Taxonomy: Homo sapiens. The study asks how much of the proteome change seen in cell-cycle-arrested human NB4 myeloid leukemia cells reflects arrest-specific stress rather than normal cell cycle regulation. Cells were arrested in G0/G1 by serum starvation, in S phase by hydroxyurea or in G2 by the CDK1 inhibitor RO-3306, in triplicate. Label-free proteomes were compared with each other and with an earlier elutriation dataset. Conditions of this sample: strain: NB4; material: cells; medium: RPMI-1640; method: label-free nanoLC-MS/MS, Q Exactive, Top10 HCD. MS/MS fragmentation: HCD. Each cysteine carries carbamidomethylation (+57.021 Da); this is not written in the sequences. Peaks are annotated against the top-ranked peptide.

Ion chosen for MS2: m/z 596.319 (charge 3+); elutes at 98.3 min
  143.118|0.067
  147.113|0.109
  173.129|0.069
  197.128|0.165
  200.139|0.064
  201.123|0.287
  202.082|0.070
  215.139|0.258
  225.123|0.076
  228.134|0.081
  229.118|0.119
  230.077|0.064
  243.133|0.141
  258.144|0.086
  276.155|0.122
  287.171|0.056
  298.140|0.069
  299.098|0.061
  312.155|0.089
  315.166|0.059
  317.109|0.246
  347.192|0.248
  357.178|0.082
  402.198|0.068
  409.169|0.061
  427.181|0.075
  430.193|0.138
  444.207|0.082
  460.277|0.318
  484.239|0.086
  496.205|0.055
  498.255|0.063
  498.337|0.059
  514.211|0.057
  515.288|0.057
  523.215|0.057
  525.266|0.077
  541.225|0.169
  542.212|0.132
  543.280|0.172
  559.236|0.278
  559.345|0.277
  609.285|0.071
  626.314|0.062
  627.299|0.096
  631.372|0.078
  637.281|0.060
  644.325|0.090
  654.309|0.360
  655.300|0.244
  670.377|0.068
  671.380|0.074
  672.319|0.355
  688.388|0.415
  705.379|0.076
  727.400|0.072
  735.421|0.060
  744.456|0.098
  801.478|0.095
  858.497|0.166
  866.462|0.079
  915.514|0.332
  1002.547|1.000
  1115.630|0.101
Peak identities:
- 1002.55: y10
- 688.39: y6
- 654.31: b6-H2O
- 672.32: b6
- 915.51: y9
- 460.28: y4
- 201.12: internal LS
- 559.24: b5
- 559.35: y5
- 215.14: a2
- 347.19: y3
- 317.11: internal SDN
- 541.23: b5-H2O
- 858.50: y8
- 243.13: b2
- 430.19: internal LSDN
- 542.21: b5-NH3
- 276.16: y2
- 229.12: internal EV
- 147.11: y1
- 1115.63: y11
- 801.48: y7
- 644.33: a6
- 312.16: b3-H2O
- 258.14: y2-H2O
- 357.18: internal GGLE
- 228.13: internal NI
- 225.12: b2-H2O
- 427.18: b4-H2O
- 202.08: internal SGG
- 173.13: internal LS-CO
- 670.38: y6-H2O
- 200.14: internal NI-CO
- 230.08: internal DN
- 299.10: internal SDN-H2O
- 315.17: internal ISGG
Suggested sequence: ELSDNIISGGLEVLAEK - 99%
Theoretical neutral mass: 1785.9360 Da; Bond coverage: 13 of 16; From protein: Acidic leucine-rich nuclear phosphoprotein 32 family member E (ANP32E, Q9BTT0); Taxon: Homo sapiens; Stretches of unproven order: E1-L2, S3-N5